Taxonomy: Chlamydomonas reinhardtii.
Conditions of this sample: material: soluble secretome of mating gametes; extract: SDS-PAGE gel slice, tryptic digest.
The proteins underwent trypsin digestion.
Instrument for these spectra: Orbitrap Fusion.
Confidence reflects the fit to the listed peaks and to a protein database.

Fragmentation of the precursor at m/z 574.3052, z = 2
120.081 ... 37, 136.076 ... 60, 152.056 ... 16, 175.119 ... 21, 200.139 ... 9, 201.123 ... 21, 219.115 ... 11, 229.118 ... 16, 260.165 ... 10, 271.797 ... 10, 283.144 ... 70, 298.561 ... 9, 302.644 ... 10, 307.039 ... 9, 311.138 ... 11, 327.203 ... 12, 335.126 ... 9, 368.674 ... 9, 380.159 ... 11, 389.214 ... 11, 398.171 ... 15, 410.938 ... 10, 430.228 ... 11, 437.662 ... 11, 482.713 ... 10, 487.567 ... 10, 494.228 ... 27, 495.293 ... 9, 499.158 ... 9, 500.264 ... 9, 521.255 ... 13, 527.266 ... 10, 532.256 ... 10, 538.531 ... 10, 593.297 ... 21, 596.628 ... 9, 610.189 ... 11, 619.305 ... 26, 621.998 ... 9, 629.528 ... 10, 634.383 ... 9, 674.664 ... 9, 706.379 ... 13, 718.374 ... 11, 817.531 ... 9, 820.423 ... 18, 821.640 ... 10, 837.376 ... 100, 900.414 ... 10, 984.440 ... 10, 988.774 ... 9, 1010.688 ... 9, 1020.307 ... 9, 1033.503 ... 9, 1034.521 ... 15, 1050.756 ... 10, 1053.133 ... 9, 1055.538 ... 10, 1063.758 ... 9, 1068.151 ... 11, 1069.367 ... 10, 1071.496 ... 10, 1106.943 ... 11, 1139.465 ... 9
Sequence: LDVNLVAM(ox)EK
Probability correct: 90%
Elemental formula: C49H86N12O17S
Calculated mass: 1146.5955 Da
Mass error: +0.3 ppm
Explained intensity: 15%
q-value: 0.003
Ion assignments: y4 494.228; a2 201.123; y5 593.297; y7 820.423; b2 229.118; y9 1034.521; y6 706.379; y4-CH4SO 430.228